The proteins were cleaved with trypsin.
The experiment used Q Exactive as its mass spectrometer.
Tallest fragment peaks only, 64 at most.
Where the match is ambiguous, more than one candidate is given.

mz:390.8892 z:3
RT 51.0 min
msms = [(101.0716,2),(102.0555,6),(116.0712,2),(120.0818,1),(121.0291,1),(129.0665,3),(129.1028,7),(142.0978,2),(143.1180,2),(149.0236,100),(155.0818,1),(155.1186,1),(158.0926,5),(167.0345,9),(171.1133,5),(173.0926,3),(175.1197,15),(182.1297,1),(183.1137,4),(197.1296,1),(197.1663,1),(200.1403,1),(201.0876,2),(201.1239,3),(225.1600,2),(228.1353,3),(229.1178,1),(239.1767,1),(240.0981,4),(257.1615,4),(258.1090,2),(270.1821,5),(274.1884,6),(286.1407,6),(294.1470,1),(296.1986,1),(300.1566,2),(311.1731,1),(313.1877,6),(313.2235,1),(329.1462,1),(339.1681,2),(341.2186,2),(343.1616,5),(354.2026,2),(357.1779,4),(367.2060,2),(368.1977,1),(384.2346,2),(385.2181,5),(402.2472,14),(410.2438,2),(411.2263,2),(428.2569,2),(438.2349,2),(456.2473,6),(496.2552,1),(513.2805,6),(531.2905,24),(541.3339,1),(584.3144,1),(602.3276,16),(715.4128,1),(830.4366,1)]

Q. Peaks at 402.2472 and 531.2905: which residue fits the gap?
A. Subtraction gives 129.0433, which matches the residue mass of glutamate (E) (129.0426).

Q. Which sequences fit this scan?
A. LGVADIAEQVR [high, 99%]

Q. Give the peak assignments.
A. y1 at 175.1197 | y2 at 274.1884 | y3 at 402.2472 | y4 at 531.2905 | y5 at 602.3276 | y6 at 715.4128 | y7 at 830.4366 | b2 at 171.1133 | b3 at 270.1821 | b4 at 341.2186 | b5 at 456.2473 | y1-NH3 at 158.0926 | y2-NH3 at 257.1615 | y3-H2O at 384.2346 | y4-H2O at 513.2805 | y5-H2O at 584.3144 | b5-H2O at 438.2349 | a2 at 143.1180 | a4 at 313.2235 | int(GVA) at 228.1353 | int(VAD) at 286.1407 | int(ADI) at 300.1566 | int(AEQ) at 329.1462 | int(EQV-H2O) at 339.1681 | int(GVAD) at 343.1616 | int(EQV) at 357.1779 | imm(Q) at 101.0716 | imm(E) at 102.0555

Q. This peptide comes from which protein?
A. Iron-containing alcohol dehydrogenase (FUT82_07395, A0AAE6IT57, Treponema phagedenis), residues 306 to 316; number of other genes with the same peptide: 1.

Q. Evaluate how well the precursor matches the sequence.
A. The calculated value is m/z 390.8874, and the resulting error is +4.5 ppm.

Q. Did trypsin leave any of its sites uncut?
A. Count: 0.

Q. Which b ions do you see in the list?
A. b2, b3, b4 and b5.